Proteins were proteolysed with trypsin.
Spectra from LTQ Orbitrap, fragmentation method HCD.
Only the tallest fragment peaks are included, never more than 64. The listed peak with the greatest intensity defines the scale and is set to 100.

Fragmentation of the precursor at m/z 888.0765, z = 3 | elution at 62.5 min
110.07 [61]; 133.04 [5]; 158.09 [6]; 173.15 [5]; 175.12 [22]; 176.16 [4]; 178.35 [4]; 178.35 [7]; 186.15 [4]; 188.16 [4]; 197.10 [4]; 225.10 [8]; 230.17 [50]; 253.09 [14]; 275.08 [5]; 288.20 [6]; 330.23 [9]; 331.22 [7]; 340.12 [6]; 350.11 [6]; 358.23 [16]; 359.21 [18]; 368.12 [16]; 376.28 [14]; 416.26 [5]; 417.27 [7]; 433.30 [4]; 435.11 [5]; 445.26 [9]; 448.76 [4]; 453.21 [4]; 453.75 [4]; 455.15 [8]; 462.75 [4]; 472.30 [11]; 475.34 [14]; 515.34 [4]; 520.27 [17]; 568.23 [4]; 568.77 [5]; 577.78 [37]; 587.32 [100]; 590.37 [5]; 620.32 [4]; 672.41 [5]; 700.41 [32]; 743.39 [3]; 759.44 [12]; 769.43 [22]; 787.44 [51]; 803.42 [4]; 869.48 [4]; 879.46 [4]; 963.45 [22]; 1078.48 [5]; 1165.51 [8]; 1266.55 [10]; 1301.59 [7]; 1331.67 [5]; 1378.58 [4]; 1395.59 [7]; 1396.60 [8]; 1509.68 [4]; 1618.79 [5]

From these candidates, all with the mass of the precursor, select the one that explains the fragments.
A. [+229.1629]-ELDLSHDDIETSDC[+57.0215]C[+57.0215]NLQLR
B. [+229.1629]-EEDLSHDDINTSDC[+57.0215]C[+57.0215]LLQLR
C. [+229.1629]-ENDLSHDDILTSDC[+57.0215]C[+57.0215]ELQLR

A. Matches among the b and y ions: 17 for A, 4 for B and 4 for C.

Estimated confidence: 99%
Fragment annotation: 110.07 -> imm(H); 133.04 -> imm(C(cam)); 158.09 -> y1-NH3; 175.12 -> y1; 197.10 -> SH-CO internal; 225.10 -> SH internal; 230.17 -> whole tag; 253.09 -> HD internal; 275.08 -> C[+57.0215]N internal; 288.20 -> y2; 331.22 -> a1; 340.12 -> SHD internal; 359.21 -> b1; 368.12 -> HDD internal; 416.26 -> y3; 435.11 -> C[+57.0215]C[+57.0215]N internal; 453.21 -> DLSH internal; 453.75 -> b6-H2O^2; 455.15 -> SHDD internal; 462.75 -> b6^2; 472.30 -> b2; 520.27 -> b7^2; 568.77 -> b8-H2O^2; 577.78 -> b8^2; 587.32 -> b3; 672.41 -> a4; 700.41 -> b4; 759.44 -> a5; 769.43 -> b5-H2O; 787.44 -> b5; 803.42 -> y6; 963.45 -> y7; 1078.48 -> y8; 1165.51 -> y9; 1266.55 -> y10; 1395.59 -> y11; 1396.60 -> y11+i